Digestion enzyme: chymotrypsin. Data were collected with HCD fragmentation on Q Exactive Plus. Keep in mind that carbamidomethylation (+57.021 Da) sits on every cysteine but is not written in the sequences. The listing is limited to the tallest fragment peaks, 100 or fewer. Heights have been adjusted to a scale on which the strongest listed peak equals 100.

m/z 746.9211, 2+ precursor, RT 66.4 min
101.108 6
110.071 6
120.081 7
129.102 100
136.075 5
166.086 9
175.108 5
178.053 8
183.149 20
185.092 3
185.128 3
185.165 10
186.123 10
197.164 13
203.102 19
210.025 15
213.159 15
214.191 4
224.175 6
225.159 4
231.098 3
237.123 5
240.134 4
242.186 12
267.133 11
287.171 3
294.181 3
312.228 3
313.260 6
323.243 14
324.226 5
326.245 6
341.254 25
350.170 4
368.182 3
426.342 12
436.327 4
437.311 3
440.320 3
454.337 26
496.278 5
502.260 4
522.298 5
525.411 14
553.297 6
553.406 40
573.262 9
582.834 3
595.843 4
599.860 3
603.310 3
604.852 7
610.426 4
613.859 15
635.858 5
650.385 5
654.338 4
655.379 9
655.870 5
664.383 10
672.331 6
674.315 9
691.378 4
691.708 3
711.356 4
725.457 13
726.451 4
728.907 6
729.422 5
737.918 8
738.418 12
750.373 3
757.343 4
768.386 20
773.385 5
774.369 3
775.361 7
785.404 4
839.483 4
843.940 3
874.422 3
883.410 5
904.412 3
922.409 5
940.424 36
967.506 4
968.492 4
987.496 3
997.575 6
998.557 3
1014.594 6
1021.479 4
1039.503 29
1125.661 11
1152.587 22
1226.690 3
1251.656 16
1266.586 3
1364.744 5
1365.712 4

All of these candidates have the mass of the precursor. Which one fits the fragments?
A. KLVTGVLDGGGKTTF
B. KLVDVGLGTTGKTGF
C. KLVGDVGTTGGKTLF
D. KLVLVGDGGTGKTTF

KLVLVGDGGTGKTTF, labeled D. Matched b and y ions: 15 for A, 10 for B, 7 for C and 25 for D.

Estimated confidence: secure, 99%
Annotation: y1 at 166.086 | y2 at 267.133 | y3 at 368.182 | y4 at 496.278 | y5 at 553.297 | y6 at 654.338 | y7 at 711.356 | y8 at 768.386 | y9 at 883.410 | y10 at 940.424 | y11 at 1039.503 | y12 at 1152.587 | y13 at 1251.656 | y14 at 1364.744 | b2 at 242.186 | b3 at 341.254 | b4 at 454.337 | b5 at 553.406 | b6 at 610.426 | b7 at 725.457 | b11 at 997.575 | b12 at 1125.661 | b13 at 1226.690 | b13^2+ at 613.859 | b14^2+ at 664.383 | y3-18 at 350.170 | y8-18 at 750.373 | y11-18 at 1021.479 | b2-18 at 224.175 | b2-17 at 225.159 | b3-18 at 323.243 | b3-17 at 324.226 | b4-18 at 436.327 | b4-17 at 437.311 | b13-18^2+ at 604.852 | b14-18^2+ at 655.379 | b14-17^2+ at 655.870 | a1 at 101.108 | a2 at 214.191 | a3 at 313.260 | a4 at 426.342 | a5 at 525.411 | parent-18^2+ at 737.918 | parent-17^2+ at 738.418 | TT-28 internal at 175.108 | TT-18 internal at 185.092 | LV-28 internal at 185.165 | GK internal at 186.123 | TT internal at 203.102 | LV internal at 213.159 | TGK internal at 287.171 | VLV internal at 312.228 | LVL internal at 326.245 | immonium F at 120.081